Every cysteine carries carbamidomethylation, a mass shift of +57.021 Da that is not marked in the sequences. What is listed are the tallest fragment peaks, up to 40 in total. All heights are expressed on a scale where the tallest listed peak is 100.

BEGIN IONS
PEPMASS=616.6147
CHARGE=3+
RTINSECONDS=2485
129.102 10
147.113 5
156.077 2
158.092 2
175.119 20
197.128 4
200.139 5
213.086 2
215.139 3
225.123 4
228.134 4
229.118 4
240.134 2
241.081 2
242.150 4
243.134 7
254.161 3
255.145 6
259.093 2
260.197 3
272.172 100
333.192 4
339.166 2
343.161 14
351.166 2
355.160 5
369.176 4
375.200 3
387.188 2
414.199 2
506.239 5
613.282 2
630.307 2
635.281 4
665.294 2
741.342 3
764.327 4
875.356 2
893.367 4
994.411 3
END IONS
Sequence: KEEPEQLTEEEMAER
How sure: 0.99
Lower-ranked matches: none found
Precursor error: -1.7 ppm; Share of listed intensity explained: 24%; Bonds covered: 10 of 14; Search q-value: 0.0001; Protein match: Cytoplasmic 60S subunit biogenesis factor REI1 (REI1, P38344); Location: 133-147; Measured neutral mass: 1846.822 Da
Identified fragments:
175.119  y_1
375.200  y_3
506.239  y_4
635.281  y_5
764.327  y_6
893.367  y_7
994.411  y_8
387.188  b_3
613.282  b_5
741.342  b_6
158.092  y_1-NH3
875.356  y_7-H2O
240.134  b_2-H2O
369.176  b_3-H2O
355.160  internal PEQ

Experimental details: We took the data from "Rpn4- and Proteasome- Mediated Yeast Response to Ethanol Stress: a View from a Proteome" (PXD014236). Taxonomy: Saccharomyces cerevisiae. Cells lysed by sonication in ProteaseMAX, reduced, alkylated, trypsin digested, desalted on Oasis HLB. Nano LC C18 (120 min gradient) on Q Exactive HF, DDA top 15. Conditions of this sample: medium: YPD. The sample was digested using trypsin. Spectrometer: Q Exactive HF.